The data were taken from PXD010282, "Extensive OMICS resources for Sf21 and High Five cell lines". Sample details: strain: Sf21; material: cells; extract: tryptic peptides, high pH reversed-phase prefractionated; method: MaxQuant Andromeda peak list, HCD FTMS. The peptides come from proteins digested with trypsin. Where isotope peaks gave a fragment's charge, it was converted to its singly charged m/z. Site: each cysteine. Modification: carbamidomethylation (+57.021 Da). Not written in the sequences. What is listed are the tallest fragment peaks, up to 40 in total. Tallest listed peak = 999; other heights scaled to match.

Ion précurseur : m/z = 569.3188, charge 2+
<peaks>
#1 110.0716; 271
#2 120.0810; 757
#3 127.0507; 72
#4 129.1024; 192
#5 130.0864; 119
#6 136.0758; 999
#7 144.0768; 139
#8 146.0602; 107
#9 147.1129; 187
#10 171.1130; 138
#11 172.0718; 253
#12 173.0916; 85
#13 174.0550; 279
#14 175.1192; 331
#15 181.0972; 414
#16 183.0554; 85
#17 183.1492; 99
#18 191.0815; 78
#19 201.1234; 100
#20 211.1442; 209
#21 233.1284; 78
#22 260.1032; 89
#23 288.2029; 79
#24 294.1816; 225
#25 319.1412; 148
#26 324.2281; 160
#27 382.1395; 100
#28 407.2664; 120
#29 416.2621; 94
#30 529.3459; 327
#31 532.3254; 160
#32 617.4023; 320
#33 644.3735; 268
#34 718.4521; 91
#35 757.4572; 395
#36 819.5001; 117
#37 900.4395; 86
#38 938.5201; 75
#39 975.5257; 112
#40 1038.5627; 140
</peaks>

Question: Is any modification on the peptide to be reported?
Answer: No, none.

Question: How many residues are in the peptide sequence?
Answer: 10 residues in total.

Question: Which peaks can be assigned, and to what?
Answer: 120.0810 = immonium F, 617.4023 = y5+, 172.0718 = b2+, 294.1816 = y2+, 129.1024 = y1-H2O+, 147.1129 = y1+, 324.2281 = int PLL, 319.1412 = b3+, 144.0768 = a2+, 407.2664 = y3+, 130.0864 = y1-NH3+, 819.5001 = y7+, 718.4521 = y6+

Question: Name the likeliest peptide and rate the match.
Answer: NGFTTPLLFK
P(correct): 99%

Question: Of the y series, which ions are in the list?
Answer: y1, y2, y3, y5, y6 and y7.

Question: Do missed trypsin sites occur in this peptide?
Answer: Missed sites: 0.